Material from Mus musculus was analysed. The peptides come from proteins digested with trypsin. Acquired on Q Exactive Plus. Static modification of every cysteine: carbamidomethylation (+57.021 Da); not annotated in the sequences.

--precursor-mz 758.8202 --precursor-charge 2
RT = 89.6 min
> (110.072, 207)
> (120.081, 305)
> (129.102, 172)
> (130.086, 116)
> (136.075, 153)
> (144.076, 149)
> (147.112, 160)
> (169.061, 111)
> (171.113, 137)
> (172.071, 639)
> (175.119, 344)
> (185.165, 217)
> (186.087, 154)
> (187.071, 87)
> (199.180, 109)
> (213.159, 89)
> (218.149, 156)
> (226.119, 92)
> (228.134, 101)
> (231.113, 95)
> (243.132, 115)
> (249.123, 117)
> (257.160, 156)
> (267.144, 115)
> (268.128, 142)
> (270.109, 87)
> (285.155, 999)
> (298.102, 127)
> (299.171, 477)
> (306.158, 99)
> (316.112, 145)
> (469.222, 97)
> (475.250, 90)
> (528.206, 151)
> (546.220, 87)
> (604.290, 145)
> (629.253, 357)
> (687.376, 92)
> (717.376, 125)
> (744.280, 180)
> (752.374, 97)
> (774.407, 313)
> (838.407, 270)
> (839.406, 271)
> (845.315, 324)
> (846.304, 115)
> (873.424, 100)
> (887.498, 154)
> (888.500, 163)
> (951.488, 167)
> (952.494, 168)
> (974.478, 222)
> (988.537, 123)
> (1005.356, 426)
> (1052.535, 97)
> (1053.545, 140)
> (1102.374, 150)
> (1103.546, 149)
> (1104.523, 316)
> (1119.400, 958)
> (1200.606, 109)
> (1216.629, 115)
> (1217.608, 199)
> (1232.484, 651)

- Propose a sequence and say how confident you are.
  1. NGLLNCTDCYMR, probability 0.99

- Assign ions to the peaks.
  136.075 is imm. Y, 144.076 is a2+, 172.071 is b2+, 175.119 is y1+, 228.134 is internal LN, 257.160 is a3+, 267.144 is b3-H2O+, 268.128 is b3-NH3+, 285.155 is b3+, 306.158 is y2+, 469.222 is y3+, 629.253 is y4+, 744.280 is y5+, 1005.356 is y7+, 1102.374 is y8-NH3+, 1119.400 is y8+, 1232.484 is y9+
Apparently also in the isolation window: IGQLEEQLEQEAK [z=2] - 147.112 is y1+, 171.113 is b2+, 218.149 is y2+, 299.171 is b3+, 475.250 is y4+, 604.290 is y5+, 717.376 is y6+, 974.478 is y8+